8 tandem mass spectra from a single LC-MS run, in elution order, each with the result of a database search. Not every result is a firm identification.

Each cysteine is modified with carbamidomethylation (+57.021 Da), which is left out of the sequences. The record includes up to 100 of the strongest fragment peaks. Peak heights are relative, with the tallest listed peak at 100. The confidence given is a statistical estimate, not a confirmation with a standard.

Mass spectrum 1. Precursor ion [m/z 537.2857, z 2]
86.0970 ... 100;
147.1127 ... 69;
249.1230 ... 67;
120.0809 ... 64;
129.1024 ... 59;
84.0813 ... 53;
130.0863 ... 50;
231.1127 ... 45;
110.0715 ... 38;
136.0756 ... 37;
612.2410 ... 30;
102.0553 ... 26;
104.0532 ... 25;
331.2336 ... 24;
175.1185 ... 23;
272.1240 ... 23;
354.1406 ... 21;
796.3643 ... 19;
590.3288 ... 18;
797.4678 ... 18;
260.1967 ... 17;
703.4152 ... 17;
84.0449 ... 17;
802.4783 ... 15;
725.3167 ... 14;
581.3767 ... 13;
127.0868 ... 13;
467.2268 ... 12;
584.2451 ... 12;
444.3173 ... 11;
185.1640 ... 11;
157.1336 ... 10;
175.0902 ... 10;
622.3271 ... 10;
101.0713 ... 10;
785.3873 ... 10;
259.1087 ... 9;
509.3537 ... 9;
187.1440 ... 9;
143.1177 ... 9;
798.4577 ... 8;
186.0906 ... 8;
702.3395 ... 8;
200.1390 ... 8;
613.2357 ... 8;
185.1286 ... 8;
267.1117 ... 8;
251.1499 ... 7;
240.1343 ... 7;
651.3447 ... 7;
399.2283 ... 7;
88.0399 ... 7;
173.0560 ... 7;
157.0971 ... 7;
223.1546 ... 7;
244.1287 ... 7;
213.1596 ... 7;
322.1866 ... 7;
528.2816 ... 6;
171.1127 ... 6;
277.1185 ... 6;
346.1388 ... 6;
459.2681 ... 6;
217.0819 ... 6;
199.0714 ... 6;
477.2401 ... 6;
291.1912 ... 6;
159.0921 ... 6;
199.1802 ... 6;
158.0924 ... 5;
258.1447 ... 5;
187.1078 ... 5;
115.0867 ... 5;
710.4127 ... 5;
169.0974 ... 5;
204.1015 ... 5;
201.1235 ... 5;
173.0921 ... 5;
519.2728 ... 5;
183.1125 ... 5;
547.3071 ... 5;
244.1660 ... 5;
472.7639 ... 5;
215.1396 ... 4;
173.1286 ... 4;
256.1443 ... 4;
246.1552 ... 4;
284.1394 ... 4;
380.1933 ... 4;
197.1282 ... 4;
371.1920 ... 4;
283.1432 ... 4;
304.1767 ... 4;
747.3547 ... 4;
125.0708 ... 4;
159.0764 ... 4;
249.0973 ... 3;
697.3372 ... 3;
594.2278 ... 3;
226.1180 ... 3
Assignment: EFSEHIALK
Confidence in the match: 0.99
Ion assignments: y1 147.1127 | y2 260.1967 | y3 331.2336 | y4 444.3173 | y5 581.3767 | y5++ 291.1912 | y6 710.4127 | y7++ 399.2283 | y8++ 472.7639 | b2 277.1185 | y1-H2O 129.1024 | y1-NH3 130.0863 | b2-H2O 259.1087 | b3-H2O 346.1388 | b5-H2O 612.2410 | b7-H2O 796.3643 | a1 102.0553 | a2 249.1230 | precursor-H2O++ 528.2816 | IA-CO internal 157.1336 | IA internal 185.1286 | SE-H2O internal 199.0714 | SE internal 217.0819 | HI-CO internal 223.1546 | HI internal 251.1499 | HIA internal 322.1866 | SEH internal 354.1406 | EHI internal 380.1933 | SEHI internal 467.2268 | imm. E-H2O 84.0449 | imm. K-NH3 84.0813 | imm. L/I 86.0970 | imm. H 110.0715 | imm. F 120.0809

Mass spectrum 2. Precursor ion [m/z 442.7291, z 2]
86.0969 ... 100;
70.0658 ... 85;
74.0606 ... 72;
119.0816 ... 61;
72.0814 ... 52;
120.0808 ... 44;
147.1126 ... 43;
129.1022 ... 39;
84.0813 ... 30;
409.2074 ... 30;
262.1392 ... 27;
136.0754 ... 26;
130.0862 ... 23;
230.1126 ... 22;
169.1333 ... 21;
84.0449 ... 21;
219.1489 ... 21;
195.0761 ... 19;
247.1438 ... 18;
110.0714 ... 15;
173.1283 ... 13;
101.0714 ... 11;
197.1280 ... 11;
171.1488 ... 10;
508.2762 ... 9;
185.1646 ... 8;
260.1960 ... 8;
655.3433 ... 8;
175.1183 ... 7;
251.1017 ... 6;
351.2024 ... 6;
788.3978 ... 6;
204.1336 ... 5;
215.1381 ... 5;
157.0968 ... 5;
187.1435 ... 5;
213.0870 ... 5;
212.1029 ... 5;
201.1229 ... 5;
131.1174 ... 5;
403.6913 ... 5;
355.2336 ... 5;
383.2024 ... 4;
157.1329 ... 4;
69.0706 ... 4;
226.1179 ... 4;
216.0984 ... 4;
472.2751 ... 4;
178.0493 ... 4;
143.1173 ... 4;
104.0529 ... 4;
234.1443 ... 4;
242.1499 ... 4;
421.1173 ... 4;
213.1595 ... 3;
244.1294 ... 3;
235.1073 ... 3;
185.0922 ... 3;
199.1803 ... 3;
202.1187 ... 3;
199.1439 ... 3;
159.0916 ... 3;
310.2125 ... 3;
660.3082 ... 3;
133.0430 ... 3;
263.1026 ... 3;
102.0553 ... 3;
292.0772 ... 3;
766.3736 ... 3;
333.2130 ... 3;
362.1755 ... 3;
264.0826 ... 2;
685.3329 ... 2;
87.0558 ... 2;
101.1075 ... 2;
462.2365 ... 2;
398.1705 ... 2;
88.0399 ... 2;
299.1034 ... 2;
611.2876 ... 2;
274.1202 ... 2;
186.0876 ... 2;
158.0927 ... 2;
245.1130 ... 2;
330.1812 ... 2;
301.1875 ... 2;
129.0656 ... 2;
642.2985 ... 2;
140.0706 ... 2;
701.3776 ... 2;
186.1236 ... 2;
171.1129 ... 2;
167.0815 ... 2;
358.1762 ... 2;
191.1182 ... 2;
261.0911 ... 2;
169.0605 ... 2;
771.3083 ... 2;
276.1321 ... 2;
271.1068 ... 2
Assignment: TQFVFDK
Confidence in the match: 0.85
Close rivals: anything else 0.15
Ion assignments: y1 147.1126 | y2 262.1392 | y3 409.2074 | y4 508.2762 | y5 655.3433 | b2 230.1126 | y1-H2O 129.1022 | y1-NH3 130.0862 | y2-H2O 244.1294 | y2-NH3 245.1130 | y6-NH3 766.3736 | y6-H2O++ 383.2024 | b2-H2O 212.1029 | b2-NH3 213.0870 | a1 74.0606 | a2 202.1187 | imm. V 72.0814 | imm. Q-NH3 84.0449 | imm. K-NH3 84.0813 | imm. D 88.0399 | imm. Q 101.0714 | imm. K 101.1075 | imm. F 120.0808

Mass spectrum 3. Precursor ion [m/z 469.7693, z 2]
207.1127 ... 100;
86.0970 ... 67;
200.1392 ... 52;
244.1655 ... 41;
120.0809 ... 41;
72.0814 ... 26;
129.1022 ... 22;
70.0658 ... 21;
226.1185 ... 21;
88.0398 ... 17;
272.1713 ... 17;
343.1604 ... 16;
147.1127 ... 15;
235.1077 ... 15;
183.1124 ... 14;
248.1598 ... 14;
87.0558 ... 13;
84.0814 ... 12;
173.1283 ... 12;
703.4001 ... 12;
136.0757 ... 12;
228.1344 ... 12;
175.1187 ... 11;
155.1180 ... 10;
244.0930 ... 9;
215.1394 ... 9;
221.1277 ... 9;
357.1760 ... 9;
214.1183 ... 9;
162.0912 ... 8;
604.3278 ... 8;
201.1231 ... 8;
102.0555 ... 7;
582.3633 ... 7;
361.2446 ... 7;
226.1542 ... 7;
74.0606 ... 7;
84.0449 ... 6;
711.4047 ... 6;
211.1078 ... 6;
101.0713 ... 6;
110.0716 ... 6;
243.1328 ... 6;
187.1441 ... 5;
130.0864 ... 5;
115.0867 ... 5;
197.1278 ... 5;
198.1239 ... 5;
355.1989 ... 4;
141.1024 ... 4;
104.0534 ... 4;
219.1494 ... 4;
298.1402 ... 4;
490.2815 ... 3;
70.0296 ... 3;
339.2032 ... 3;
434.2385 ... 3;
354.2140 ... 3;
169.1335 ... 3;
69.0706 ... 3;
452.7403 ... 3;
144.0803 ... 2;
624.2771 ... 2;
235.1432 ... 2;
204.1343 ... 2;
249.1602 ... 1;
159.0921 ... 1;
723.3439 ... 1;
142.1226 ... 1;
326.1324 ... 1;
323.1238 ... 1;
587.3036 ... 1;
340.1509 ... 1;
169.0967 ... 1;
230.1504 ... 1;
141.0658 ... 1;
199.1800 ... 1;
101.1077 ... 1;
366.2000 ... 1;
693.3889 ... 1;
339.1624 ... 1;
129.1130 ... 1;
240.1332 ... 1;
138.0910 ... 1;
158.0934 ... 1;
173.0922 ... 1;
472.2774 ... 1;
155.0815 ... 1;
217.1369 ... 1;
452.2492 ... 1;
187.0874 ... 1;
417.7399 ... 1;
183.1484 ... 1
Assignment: NLELPQPK
Confidence in the match: 0.75
Close rivals: anything else 0.25
Ion assignments: y1 147.1127 | y2 244.1655 | y4++ 235.1432 | y5 582.3633 | y6 711.4047 | b2 228.1344 | b3 357.1760 | y1-H2O 129.1022 | y1-NH3 130.0864 | y2-H2O 226.1542 | y3-H2O 354.2140 | y3-NH3 355.1989 | y6-H2O 693.3889 | b2-NH3 211.1078 | b3-H2O 339.1624 | b3-NH3 340.1509 | b4-H2O 452.2492 | a1 87.0558 | a2 200.1392 | LPQ internal 339.2032 | imm. P 70.0658 | imm. E-H2O 84.0449 | imm. K-NH3 84.0814 | imm. L/I 86.0970 | imm. Q 101.0713 | imm. K 101.1077 | imm. E 102.0555

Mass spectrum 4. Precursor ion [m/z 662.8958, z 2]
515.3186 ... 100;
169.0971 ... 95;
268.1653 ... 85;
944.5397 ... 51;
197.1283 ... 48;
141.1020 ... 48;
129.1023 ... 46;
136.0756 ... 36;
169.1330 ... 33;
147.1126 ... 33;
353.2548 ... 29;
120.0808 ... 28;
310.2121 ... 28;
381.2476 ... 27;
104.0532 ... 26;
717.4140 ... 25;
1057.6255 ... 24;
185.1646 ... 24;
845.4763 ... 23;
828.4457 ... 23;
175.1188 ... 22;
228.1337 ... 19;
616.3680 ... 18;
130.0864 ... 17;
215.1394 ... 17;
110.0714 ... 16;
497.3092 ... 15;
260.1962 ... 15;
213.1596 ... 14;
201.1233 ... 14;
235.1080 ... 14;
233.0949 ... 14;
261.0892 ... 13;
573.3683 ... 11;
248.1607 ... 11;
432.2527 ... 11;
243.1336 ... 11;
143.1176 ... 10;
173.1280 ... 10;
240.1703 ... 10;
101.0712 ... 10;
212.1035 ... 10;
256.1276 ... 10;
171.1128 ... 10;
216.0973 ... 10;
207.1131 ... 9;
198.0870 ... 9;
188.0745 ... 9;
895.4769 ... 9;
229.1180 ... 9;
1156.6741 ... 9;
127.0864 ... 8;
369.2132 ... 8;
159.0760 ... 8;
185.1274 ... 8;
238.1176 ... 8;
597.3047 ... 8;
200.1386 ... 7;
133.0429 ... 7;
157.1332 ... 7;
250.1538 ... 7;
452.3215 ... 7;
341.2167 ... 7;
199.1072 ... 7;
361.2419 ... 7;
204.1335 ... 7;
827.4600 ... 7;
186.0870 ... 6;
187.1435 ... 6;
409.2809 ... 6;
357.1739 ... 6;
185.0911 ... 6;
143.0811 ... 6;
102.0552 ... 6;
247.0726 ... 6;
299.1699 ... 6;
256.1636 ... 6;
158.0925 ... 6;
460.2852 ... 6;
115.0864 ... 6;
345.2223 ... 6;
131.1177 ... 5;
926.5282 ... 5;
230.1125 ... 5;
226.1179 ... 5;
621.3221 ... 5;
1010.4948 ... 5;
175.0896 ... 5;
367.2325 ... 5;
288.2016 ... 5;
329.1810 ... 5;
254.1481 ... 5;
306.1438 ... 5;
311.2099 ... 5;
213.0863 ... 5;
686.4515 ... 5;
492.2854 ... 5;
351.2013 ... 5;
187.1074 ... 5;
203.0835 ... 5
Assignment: K[Acetyl]PILNIENLTK
Confidence in the match: 0.70
Close rivals: anything else 0.30
Ion assignments: y1 147.1126 | y2 248.1607 | y3 361.2419 | y6 717.4140 | y8 944.5397 | y9 1057.6255 | b2 268.1653 | b3 381.2476 | y1-H2O 129.1023 | y1-NH3 130.0864 | y8-H2O 926.5282 | b2-H2O 250.1538 | a1 143.1176 | a2 240.1703 | a3 353.2548 | NLT internal 329.1810 | ILN internal 341.2167 | NIE internal 357.1739 | imm. E 102.0552

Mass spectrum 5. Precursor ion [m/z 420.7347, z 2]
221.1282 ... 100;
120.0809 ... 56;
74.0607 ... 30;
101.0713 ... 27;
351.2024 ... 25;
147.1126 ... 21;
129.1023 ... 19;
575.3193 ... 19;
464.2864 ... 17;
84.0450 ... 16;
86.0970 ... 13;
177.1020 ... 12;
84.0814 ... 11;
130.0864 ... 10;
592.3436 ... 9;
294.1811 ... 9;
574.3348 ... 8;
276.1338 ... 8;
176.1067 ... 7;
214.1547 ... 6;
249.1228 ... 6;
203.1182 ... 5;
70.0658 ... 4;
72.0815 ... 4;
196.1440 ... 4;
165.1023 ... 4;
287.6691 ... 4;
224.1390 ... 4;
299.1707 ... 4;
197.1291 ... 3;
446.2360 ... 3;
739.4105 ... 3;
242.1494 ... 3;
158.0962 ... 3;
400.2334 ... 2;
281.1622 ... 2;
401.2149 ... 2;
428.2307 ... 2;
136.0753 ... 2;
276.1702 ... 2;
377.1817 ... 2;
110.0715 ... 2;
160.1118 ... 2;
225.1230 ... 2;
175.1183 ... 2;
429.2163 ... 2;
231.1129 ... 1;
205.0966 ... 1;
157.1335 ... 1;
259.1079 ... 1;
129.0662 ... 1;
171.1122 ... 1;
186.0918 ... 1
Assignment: TFQAFVK
Confidence in the match: 0.60
Close rivals: anything else 0.40
Ion assignments: y1 147.1126 | y4 464.2864 | y5 592.3436 | y6 739.4105 | b2 249.1228 | b3 377.1817 | y1-H2O 129.1023 | y1-NH3 130.0864 | y5-NH3 575.3193 | b2-H2O 231.1129 | a1 74.0607 | a2 221.1282 | FQ internal 276.1338 | QAFV internal 446.2360 | imm. V 72.0815 | imm. Q-NH3 84.0450 | imm. K-NH3 84.0814 | imm. Q 101.0713 | imm. F 120.0809

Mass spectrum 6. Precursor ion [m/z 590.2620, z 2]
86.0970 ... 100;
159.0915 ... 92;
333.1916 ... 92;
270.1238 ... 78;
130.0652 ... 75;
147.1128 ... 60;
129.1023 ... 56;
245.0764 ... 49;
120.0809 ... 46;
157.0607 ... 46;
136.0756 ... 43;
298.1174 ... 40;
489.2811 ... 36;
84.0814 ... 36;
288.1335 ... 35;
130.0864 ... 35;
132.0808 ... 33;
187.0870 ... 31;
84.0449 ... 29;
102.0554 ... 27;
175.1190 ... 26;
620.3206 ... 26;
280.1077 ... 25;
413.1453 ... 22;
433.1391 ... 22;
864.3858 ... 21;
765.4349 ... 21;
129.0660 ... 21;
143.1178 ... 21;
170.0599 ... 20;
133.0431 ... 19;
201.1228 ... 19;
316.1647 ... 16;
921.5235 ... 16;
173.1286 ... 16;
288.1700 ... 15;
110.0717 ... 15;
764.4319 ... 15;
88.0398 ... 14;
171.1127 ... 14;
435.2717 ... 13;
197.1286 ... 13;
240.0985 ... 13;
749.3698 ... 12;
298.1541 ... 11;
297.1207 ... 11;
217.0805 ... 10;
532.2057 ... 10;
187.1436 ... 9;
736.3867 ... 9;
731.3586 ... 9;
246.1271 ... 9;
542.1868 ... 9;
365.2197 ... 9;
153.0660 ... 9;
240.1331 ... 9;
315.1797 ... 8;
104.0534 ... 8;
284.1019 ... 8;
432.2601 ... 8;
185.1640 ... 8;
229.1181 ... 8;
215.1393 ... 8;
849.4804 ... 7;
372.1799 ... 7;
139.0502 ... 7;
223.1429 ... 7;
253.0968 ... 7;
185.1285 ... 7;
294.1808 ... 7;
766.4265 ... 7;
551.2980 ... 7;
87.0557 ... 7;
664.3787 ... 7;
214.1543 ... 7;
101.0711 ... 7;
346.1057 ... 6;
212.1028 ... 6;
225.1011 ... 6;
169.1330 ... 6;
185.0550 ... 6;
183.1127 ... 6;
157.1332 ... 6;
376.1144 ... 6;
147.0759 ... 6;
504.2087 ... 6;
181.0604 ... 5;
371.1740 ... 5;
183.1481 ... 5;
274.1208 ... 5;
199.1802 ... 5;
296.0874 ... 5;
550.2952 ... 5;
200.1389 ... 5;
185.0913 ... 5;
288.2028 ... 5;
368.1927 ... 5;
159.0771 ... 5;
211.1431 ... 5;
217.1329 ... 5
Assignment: EWDEMGVWK
Confidence in the match: 0.99
Ion assignments: y1 147.1128 | y2 333.1916 | y3 432.2601 | y4 489.2811 | y5 620.3206 | y6 749.3698 | y7 864.3858 | y1-H2O 129.1023 | y1-NH3 130.0864 | y2-H2O 315.1797 | y2-NH3 316.1647 | y6-H2O 731.3586 | b2-H2O 298.1174 | b3-H2O 413.1453 | b4-H2O 542.1868 | a1 102.0554 | a2 288.1335 | DEM internal 376.1144 | DEMG internal 433.1391 | imm. E-H2O 84.0449 | imm. K-NH3 84.0814 | imm. D 88.0398 | imm. M 104.0534 | imm. W 159.0915

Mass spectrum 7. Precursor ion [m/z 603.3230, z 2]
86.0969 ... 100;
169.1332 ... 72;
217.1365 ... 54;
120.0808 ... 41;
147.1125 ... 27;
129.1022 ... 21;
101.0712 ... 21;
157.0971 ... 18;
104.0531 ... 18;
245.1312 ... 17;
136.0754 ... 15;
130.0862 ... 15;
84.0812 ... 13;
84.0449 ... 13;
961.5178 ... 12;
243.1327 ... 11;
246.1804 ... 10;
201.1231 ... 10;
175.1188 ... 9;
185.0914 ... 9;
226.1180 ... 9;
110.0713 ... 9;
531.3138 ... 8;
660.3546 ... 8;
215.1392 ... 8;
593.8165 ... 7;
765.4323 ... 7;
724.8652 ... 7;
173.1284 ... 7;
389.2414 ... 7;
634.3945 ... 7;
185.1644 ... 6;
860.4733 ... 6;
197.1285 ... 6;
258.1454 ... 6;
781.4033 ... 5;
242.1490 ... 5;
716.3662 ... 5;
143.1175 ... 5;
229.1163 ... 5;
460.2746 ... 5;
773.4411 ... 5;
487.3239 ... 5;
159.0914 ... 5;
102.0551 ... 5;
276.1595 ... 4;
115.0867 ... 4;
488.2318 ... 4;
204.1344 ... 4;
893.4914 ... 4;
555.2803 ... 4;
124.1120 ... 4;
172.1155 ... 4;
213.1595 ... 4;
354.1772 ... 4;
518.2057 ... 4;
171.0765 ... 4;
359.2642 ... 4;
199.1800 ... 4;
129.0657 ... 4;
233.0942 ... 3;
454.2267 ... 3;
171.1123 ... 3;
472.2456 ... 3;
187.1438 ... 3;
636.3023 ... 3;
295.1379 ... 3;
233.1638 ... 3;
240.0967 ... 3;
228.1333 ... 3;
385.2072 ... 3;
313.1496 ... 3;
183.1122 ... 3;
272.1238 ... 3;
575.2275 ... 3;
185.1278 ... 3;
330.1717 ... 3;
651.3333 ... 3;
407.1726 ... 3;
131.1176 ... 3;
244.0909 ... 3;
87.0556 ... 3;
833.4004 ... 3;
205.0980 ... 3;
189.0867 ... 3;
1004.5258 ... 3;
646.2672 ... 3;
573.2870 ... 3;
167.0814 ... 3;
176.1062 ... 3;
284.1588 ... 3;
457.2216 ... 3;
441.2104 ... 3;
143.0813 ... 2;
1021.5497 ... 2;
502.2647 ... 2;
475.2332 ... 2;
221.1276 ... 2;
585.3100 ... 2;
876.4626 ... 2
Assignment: LMTSIEAALEK
Confidence in the match: 0.90
Ion assignments: y1 147.1125 | y2 276.1595 | y3 389.2414 | y4 460.2746 | y5 531.3138 | y6 660.3546 | y7 773.4411 | y8 860.4733 | y9 961.5178 | b2 245.1312 | y1-H2O 129.1022 | y1-NH3 130.0862 | y2-H2O 258.1454 | a2 217.1365 | EAA internal 272.1238 | IEAA internal 385.2072 | imm. E-H2O 84.0449 | imm. K-NH3 84.0812 | imm. L/I 86.0969 | imm. E 102.0551 | imm. M 104.0531

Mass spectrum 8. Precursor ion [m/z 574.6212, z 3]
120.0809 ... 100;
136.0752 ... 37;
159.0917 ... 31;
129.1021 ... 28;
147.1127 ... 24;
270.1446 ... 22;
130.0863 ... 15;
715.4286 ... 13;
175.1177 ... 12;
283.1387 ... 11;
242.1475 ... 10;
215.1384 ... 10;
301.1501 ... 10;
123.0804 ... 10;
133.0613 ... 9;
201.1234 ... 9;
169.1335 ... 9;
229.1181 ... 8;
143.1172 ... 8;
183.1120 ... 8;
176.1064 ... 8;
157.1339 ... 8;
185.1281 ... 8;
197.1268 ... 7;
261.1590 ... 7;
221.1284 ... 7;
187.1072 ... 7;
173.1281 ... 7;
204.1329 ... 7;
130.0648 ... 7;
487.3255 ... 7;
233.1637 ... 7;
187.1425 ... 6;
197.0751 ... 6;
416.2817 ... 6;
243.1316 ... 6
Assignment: no confident match

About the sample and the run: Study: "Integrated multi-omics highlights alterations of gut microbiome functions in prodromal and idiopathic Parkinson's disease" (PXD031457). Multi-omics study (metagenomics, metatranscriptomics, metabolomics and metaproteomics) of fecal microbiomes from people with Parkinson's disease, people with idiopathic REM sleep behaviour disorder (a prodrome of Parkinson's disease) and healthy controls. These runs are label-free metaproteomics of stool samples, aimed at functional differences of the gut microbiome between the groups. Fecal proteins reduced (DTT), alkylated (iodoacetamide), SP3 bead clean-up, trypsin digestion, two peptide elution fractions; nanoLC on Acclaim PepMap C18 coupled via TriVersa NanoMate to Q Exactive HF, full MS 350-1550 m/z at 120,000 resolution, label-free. Sample details: organism: human gut metagenome; material: feces. The proteins underwent trypsin digestion. Acquisition was done on Q Exactive HF.